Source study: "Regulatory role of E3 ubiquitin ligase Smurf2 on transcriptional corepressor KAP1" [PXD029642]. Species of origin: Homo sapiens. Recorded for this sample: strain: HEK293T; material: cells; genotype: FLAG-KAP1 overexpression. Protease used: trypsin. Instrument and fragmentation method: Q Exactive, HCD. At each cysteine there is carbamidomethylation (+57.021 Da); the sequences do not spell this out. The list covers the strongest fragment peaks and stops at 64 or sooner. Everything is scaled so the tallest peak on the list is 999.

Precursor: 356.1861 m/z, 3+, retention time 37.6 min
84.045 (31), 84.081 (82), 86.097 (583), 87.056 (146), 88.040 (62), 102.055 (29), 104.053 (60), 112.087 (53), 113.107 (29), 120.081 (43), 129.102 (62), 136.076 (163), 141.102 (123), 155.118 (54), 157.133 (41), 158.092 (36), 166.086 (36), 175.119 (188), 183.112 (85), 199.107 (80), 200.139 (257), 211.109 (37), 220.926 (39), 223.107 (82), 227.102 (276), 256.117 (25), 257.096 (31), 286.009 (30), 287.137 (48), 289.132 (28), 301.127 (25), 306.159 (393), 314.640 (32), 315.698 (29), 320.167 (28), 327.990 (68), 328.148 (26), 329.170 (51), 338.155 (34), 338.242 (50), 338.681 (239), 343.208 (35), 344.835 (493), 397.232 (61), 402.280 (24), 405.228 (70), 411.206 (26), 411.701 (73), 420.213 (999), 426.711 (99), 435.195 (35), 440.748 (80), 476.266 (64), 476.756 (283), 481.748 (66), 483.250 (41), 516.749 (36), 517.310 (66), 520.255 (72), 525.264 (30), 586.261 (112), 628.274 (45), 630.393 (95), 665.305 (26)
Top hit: NLYRDVMR
Est. probability: 50%
Alternatives: NIYRDVMR (confidence 50%)
The I/L forms fit the peaks equally well.
Matched peaks for the first candidate:
y6++ 420.213
immonium L/I 86.097
y2+ 306.159
y7++ 476.756
a2+ 200.139
y5++ 338.681
y1+ 175.119
immonium Y 136.076
a1+ 87.056
y6-NH3++ 411.701
y4+ 520.255
y3+ 405.228
immonium D 88.040
immonium M 104.053
immonium R-NH3 112.087
b2-NH3+ 211.109
y1-NH3+ 158.092
int(YRD) 435.195
y2-NH3+ 289.132
y6-H2O++ 411.206